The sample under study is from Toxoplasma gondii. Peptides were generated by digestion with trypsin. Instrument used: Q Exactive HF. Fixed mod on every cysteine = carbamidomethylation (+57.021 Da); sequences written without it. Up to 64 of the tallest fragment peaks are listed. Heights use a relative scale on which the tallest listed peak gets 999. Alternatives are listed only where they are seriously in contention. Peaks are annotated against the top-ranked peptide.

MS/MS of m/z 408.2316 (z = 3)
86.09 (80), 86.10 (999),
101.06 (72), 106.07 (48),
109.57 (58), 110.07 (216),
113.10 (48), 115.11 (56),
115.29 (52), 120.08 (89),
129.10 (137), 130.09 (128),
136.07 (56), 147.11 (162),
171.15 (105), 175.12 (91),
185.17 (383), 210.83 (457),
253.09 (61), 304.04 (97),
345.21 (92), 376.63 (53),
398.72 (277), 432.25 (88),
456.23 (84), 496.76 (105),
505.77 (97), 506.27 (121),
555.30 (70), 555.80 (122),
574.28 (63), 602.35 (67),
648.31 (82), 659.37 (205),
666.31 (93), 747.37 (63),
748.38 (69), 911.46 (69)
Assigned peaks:
imm L/I: 86.10
a2: 185.17
y8++: 398.72
imm H: 110.07
y7: 659.37
y1: 147.11
y1-H2O: 129.10
y1-NH3: 130.09
y10++ 13C: 506.27
y10-H2O++: 496.76
y10++: 505.77
y3: 345.21
y4: 432.25
y9++: 456.23
y11++: 555.30
y9: 911.46
y6: 602.35
internal DH: 253.09
Proposed peptide: IVVDHGAVSPTK
Posterior probability: 0.99
Modified residues: none | Molecular formula: C54H91N15O17 | Calculated monoisotopic mass: 1221.6717 Da | Matched intensity: 64% | Backbone bonds with an ion: 9 of 11 | From protein: Rhoptry neck protein RON8 (RON8, S8F1T4) | Organism: Toxoplasma gondii | Neutral mass: 1221.673 Da